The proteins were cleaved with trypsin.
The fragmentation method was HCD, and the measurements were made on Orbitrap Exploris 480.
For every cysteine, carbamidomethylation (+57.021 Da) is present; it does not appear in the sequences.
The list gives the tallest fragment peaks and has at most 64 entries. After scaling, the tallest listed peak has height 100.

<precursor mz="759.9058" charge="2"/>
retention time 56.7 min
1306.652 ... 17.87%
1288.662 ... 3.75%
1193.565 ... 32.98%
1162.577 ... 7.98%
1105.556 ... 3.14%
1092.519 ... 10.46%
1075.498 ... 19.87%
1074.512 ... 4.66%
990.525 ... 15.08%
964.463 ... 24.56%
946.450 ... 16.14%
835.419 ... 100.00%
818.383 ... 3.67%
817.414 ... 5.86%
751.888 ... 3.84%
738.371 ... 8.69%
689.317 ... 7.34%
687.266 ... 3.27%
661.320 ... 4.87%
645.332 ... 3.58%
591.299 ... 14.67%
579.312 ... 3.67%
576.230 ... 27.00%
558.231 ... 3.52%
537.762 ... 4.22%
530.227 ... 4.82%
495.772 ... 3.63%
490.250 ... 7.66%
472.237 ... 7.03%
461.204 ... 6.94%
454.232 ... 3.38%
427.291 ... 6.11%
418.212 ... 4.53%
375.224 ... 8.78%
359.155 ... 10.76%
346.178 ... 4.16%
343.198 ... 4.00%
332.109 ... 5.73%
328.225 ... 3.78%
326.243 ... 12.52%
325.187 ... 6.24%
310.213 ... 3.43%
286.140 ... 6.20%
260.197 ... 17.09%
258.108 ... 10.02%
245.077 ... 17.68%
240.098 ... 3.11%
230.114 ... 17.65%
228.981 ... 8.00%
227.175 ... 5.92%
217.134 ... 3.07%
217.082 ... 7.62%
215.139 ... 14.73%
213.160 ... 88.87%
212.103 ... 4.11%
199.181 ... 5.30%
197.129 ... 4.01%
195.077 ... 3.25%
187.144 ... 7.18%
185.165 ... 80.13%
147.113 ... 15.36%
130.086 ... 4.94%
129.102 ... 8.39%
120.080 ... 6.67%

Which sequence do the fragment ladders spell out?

Precursor m/z = 759.9058, charge = 2+, neutral mass = 1517.797 Da.

y ions: C-terminus first, starting mass water plus a proton (19.018):
y1 147.113: +128.095 = K
y2 260.197: +113.084 = L/I
y3 375.224: +115.027 = D
y4 490.250: +115.026 = D
y5 591.299: +101.049 = T
y6 738.371: +147.072 = F
y7 835.419: +97.048 = P
y8 964.463: +129.044 = E
y9 1092.519: +128.056 = Q
y10 1193.565: +101.046 = T
y11 1306.652: +113.087 = L/I
From the end of the y ladder to the whole peptide (MH+): 212.15 = perhaps L/I + V (order unknown)

b series from the N-terminal end, starting value H+ (1.007):
b2 213.160: +212.153 = perhaps L/I + V (order unknown)
b3 326.243: +113.083 = L/I
b4 427.291: +101.048 = T

So far the sequence reads [gap 212.153]LTQEPFTDDLK, with masses in place of the unread parts. I and L are not distinguished.

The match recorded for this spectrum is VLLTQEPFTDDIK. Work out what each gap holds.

Gap 212.153 -> VL (212.152)
The whole peptide comes to 1517.798 Da, against 1517.797 measured.

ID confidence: secure, 99%
Peaks accounted for:
120.080  F immonium
129.102  y1-H2O
130.086  y1-NH3
147.113  y1
185.165  a2
187.144  internal LT-CO
197.129  internal LT-H2O
199.181  internal LL-CO
212.103  internal TQ-H2O
213.160  b2
215.139  internal LT
217.082  internal TD
227.175  internal LL
230.114  internal TQ
240.098  internal QE-H2O
258.108  internal QE
260.197  y2
310.213  internal LLT-H2O
325.187  internal LTQ-H2O
326.243  b3
328.225  internal LLT
332.109  internal TDD
343.198  internal LTQ
346.178  internal PFT
359.155  internal TQE
375.224  y3
418.212  y7^2+
427.291  b4
461.204  internal PFTD
472.237  y4-H2O
490.250  y4
537.762  y9-H2O^2+
576.230  internal PFTDD
591.299  y5
689.317  internal PFTDDI
738.371  y6
817.414  y7-H2O
835.419  y7
946.450  y8-H2O
964.463  y8
1074.512  y9-H2O
1075.498  y9-NH3
1092.519  y9
1193.565  y10
1306.652  y11